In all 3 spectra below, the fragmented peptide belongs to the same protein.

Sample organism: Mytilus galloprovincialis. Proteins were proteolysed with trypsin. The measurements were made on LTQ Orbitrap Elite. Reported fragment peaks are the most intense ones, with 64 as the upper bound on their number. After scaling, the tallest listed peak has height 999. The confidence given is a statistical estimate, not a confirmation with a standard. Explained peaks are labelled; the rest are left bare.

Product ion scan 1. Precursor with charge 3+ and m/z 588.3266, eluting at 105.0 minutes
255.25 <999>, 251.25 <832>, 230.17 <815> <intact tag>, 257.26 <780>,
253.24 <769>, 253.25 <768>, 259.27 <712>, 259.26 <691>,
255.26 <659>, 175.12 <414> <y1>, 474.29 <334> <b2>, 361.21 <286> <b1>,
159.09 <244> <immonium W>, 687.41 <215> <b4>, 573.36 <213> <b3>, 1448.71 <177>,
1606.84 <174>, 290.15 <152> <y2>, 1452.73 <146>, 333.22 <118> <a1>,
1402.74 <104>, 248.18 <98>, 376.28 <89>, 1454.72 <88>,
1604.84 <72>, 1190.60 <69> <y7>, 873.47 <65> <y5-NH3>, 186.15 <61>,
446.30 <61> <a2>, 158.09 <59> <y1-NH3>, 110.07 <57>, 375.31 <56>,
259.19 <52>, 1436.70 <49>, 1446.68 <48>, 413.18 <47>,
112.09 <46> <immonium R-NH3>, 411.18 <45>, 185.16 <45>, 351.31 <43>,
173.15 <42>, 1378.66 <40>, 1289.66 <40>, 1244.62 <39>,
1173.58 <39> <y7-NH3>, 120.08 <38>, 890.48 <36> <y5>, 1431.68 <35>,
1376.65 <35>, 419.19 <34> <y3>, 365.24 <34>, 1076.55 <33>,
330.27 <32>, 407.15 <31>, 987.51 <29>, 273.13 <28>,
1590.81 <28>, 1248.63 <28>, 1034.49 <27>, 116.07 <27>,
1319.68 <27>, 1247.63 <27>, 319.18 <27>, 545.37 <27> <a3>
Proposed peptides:
* [+229.1629]-MLVNWNK[+229.1629]EDR [confident]

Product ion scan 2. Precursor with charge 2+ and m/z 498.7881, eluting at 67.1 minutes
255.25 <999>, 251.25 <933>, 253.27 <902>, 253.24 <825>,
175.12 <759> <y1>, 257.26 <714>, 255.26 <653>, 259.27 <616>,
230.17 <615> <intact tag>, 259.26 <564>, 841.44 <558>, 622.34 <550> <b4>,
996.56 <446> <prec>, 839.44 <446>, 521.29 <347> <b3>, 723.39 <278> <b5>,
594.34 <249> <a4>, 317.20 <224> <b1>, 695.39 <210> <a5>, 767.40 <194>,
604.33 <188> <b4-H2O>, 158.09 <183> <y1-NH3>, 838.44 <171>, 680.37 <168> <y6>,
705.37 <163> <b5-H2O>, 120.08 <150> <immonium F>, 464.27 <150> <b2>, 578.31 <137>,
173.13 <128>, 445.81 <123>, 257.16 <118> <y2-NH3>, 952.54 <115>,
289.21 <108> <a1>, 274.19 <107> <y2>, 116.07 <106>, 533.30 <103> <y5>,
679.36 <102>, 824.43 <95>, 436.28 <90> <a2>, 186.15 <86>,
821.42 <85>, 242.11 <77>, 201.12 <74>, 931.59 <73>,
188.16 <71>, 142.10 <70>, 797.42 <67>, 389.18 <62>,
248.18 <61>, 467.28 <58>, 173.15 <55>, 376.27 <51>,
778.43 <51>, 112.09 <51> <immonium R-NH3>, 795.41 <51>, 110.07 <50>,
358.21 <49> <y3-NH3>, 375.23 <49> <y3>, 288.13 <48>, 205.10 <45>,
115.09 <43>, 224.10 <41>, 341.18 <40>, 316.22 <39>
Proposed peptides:
* [+229.1629]-SFGTTVR [confident]

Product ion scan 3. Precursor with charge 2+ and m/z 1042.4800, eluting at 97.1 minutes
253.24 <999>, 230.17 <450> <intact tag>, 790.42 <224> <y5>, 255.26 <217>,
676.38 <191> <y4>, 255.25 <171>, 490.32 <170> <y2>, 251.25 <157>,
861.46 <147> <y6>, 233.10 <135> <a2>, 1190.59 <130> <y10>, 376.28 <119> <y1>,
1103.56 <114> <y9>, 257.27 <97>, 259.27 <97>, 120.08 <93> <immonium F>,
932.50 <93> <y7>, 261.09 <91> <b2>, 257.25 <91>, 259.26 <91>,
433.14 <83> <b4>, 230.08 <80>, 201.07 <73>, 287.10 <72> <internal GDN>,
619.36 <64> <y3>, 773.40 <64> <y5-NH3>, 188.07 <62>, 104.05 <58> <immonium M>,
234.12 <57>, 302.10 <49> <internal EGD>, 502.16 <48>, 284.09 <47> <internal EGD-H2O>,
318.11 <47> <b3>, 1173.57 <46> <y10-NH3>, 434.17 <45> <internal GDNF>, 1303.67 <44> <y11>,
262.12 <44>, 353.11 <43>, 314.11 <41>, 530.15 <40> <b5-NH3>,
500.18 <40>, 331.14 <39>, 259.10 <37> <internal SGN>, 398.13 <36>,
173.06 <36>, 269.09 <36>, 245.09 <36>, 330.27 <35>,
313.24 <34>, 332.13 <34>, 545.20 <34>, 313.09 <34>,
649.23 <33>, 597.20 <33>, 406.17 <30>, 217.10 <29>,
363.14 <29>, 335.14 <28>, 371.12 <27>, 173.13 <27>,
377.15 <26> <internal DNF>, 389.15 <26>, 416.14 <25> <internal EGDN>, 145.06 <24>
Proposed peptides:
* MEGDNFSLSGNAANGENK[+229.1629] [confident]

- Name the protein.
  VWFD domain-containing protein (MGAL_10B092382A, A0A8B6HNF8).